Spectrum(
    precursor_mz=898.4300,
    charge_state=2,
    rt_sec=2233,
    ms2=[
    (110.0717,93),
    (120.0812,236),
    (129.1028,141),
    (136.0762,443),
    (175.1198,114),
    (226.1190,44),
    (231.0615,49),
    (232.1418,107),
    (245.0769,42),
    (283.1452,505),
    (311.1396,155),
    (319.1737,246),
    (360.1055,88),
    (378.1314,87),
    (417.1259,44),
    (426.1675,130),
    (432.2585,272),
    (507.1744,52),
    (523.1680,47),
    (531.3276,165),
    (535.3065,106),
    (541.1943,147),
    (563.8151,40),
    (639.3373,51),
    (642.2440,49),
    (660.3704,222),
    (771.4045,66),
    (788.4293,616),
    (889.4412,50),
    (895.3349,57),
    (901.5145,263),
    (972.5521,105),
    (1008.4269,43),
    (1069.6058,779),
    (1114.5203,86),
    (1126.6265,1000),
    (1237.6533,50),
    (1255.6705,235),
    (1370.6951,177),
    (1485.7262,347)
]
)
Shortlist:
1) YFDDEGPAIQEVLSGR (prob. 99%)
Precursor error: +1.7 ppm
Bonds covered: 14 of 15
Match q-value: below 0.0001
From protein: Amino acid ABC transporter, periplasmic amino acid-binding protein (DVU_0675, Q72EA3)
Order taken from the database: Y1-F2
Assignments: [(175.1198, "y1"), (232.1418, "y2"), (319.1737, "y3"), (432.2585, "y4"), (531.3276, "y5"), (660.3704, "y6"), (788.4293, "y7"), (901.5145, "y8"), (972.5521, "y9"), (1069.6058, "y10"), (535.3065, "y10++"), (1126.6265, "y11"), (563.8151, "y11++"), (1255.6705, "y12"), (1370.6951, "y13"), (1485.7262, "y14"), (311.1396, "b2"), (426.1675, "b3"), (541.1943, "b4"), (1008.4269, "b9"), (771.4045, "y7-NH3"), (1237.6533, "y12-H2O"), (283.1452, "a2"), (226.1190, "int GPA"), (231.0615, "int DD"), (245.0769, "int DE"), (360.1055, "int DDE"), (378.1314, "int FDD"), (417.1259, "int DDEG"), (507.1744, "int FDDE"), (120.0812, "imm(F)"), (136.0762, "imm(Y)")]

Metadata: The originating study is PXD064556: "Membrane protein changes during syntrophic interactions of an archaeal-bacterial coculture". Organisms in this study: Nitratidesulfovibrio vulgaris str. Hildenborough and Methanococcus maripaludis S2. The protein sample was treated with trypsin for digestion. These are HCD spectra acquired on Orbitrap Exploris 480.